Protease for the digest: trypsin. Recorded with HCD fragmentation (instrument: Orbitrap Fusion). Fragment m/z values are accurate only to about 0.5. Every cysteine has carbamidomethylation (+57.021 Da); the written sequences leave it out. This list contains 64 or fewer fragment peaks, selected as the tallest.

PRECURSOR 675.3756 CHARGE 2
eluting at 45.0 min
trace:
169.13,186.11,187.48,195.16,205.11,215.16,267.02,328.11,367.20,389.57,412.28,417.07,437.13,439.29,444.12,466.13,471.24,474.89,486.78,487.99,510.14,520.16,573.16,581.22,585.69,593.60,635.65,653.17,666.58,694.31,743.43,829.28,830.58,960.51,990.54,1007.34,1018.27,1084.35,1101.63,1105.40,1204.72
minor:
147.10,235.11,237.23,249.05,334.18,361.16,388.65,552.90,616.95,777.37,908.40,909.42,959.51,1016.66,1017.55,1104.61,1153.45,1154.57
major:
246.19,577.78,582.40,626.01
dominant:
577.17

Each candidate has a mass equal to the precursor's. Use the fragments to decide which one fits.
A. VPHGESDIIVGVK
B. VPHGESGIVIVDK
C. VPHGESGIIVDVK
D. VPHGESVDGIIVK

Answer: C

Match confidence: 99%
Peak assignments:
577.17	y11++
246.19	y2+
626.01	y12++
616.95	y12-H2O++
1104.61	b11+
1016.66	y10+
334.18	b3+
147.10	y1+
1017.55	y10+ 13C
361.16	y3+
777.37	b8+
959.51	y9+
552.90	b11++
520.16	b5+
471.24	y9-H2O++
666.58	p-H2O++
743.43	y7+
169.13	a2+
830.58	y8+
960.51	y9+ 13C